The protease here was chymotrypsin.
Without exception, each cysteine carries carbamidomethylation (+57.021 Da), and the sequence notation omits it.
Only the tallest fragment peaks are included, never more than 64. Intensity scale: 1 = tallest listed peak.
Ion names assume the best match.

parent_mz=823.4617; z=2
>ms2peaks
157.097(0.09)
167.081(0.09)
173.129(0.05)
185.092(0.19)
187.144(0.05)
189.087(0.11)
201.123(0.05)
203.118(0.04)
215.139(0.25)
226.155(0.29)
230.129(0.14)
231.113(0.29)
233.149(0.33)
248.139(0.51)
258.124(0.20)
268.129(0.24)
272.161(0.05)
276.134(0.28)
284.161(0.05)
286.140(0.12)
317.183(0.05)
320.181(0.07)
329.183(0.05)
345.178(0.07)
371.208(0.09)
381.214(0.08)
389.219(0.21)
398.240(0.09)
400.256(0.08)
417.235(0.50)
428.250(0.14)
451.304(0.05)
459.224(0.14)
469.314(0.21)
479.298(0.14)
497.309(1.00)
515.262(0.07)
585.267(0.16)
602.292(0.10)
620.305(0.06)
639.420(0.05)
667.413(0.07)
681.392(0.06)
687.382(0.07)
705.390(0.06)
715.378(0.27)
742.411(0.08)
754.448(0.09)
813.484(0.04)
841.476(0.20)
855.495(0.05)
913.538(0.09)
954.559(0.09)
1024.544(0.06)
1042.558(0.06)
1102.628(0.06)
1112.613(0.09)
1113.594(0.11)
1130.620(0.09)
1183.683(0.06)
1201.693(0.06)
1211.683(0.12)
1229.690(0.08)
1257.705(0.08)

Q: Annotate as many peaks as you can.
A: 497.31 [internal PKTAV]; 248.14 [a2]; 417.24 [y4]; 233.15 [y2]; 226.16 [internal PK]; 276.13 [b2]; 715.38 [b7-H2O]; 215.14 [y2-H2O]; 268.13 [internal PST-H2O]; 389.22 [b3]; 258.12 [b2-H2O]; 185.09 [internal PS]; 459.22 [b4-NH3]; 1211.68 [b12-H2O]; 286.14 [internal PST]; 189.09 [internal ST]; 1113.59 [b11-NH3]; 602.29 [b6-H2O]; 167.08 [internal PS-H2O]; 398.24 [internal PKTA]; 1112.61 [b11-H2O]; 371.21 [b3-H2O]; 913.54 [y9]; 157.10 [internal PS-CO]; 1130.62 [b11]; 1229.69 [b12]; 400.26 [internal KTAV]; 1257.71 [y13]; 345.18 [internal ISSG]; 320.18 [y3]; 620.31 [b6]; 1042.56 [b10-NH3]; 1201.69 [a12]; 1102.63 [a11]; 201.12 [internal IS]; 284.16 [internal VPS]; 173.13 [internal IS-CO]; 272.16 [internal TAV]

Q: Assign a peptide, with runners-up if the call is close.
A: QFISSGLPKTAVPSTI (99%)

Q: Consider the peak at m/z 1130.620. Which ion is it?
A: m/z 1130.620 = b11; the first 11 residues (QFISSGLPKTA), charge 1+.

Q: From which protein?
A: Probable aconitate hydratase, mitochondrial (aco-2, P34455), residues 106 to 121.

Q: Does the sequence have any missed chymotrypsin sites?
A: Yes, 1: after F2.

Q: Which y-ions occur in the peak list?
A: y2, y3, y4, y9 and y13.